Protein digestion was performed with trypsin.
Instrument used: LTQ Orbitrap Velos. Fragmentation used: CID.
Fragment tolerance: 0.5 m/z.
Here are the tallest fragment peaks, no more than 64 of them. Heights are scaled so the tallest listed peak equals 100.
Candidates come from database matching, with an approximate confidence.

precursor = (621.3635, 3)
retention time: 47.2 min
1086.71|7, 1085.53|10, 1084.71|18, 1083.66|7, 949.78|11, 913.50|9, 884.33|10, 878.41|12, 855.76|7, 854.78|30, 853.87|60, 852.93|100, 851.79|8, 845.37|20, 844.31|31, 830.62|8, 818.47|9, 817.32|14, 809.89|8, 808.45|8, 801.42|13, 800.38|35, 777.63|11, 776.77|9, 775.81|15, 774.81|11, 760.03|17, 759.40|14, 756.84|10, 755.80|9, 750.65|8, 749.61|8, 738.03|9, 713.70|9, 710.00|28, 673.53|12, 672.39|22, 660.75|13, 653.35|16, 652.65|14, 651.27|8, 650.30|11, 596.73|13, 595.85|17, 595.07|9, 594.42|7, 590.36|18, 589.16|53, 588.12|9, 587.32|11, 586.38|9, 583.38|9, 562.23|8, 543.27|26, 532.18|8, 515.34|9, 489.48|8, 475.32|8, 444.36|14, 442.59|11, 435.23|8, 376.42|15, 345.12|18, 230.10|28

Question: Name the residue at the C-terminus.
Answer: R = arginine.

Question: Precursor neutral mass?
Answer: 1861.069 Da, calculated as (m/z − 1.00728) × 3.

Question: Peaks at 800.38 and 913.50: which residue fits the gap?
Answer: The match is leucine or isoleucine (L/I): gap 113.12, residue mass 113.08.

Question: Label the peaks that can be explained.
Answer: y6 at 878.41, y7 2+ at 475.32, y9 2+ at 595.85, y11 2+ at 710.00, y12 2+ at 759.40, b1 at 345.12, b3 at 543.27, b5 at 800.38, b6 at 913.50, b12 2+ at 844.31, y2-NH3 or a3 at 515.34, y2 or y8 2+ at 532.18, b4 or y4-H2O at 672.39, b5 isotope at 801.42

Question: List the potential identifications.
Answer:
1) [+229.1629]-DVVEQIASTGTK[+229.1629]R (0.99)

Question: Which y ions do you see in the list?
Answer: y6, y7, y9, y11 and y12.

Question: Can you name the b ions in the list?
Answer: b1, b3, b5, b6 and b12.